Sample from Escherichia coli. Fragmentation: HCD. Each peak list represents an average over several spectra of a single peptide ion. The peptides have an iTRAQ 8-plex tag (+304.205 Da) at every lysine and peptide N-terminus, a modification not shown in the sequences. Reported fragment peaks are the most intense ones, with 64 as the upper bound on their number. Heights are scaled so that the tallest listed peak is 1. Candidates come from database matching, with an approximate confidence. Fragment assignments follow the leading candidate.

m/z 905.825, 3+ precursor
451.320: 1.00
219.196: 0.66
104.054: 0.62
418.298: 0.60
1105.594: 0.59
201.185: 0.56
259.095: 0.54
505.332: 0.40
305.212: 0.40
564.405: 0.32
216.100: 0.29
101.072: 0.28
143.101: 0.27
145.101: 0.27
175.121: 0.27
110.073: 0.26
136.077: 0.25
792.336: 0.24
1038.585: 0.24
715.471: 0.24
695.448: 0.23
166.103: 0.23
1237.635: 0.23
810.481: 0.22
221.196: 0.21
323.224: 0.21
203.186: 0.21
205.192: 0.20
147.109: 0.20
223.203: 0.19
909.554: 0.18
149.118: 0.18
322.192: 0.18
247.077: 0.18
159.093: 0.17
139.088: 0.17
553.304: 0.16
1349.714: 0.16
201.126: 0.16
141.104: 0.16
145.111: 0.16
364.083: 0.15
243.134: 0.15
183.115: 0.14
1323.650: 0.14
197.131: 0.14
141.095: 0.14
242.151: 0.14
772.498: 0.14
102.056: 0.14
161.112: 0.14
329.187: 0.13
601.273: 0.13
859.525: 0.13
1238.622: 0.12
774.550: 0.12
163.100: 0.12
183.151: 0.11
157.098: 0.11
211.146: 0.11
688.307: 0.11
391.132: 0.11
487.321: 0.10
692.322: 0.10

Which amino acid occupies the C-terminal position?
Lysine, i.e. K.

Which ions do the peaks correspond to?
immonium Q (101.07), immonium E (102.06), immonium M (104.05), tag ion (305.21), internal LSQ (329.19), internal GSMD (391.13), b1 (418.30), y1 (451.32), b2-H2O (487.32), b2 (505.33), y2 (564.41), internal PLGSMD (601.27), y3 (695.45), b4 (715.47), b5 (772.50), y4 (810.48), b6 (859.53), y5 (909.55), y6 (1038.59), b8 (1105.59), b10 (1349.71)

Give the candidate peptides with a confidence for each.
{"ISPLGSMDMLSQLEVDMLK": "99%"}

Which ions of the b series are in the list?
b1, b2, b4, b5, b6, b8 and b10.